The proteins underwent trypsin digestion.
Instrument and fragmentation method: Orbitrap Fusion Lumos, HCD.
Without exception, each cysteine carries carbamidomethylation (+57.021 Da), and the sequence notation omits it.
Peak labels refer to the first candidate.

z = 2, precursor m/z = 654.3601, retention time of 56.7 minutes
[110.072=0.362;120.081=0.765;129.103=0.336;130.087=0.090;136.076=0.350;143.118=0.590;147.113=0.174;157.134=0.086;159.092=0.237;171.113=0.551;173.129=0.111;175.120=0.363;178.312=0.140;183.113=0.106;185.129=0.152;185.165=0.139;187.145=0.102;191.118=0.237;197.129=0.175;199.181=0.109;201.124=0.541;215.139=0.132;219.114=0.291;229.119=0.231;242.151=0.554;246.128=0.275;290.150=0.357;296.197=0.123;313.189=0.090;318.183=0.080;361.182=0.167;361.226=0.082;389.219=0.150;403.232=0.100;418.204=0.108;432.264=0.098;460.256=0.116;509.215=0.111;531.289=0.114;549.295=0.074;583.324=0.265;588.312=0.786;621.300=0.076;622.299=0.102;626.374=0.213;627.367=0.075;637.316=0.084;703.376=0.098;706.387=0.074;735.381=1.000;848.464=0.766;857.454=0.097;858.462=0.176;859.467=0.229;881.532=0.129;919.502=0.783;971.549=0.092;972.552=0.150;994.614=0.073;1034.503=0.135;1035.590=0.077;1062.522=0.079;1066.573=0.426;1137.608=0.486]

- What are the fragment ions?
  175.120  y1
290.150  y2
418.204  y3
531.289  y4
588.312  y5
735.381  y6
848.464  y7
919.502  y8
1066.573  y9
1137.608  y10
171.113  b2
242.151  b3
389.219  b4
460.256  b5
143.118  a2
361.226  a4
432.264  a5
157.134  int. AL-CO
185.129  int. AL
191.118  int. AF-CO
219.114  int. AF
318.183  int. VAF
403.232  int. AFAL
120.081  F immonium

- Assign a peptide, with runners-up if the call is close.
  AVAFALFGLQDR
Conf.: near certain, 99%
Other possibilities: none

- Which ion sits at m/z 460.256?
  m/z 460.256 is assigned as b5, that is, the first 5 residues (AVAFA), charge 1+.

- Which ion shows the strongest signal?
  That peak, m/z 735.381, is y6: the last 6 residues (FGLQDR), charge 1+.

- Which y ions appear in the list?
  y1, y2, y3, y4, y5, y6, y7, y8, y9 and y10.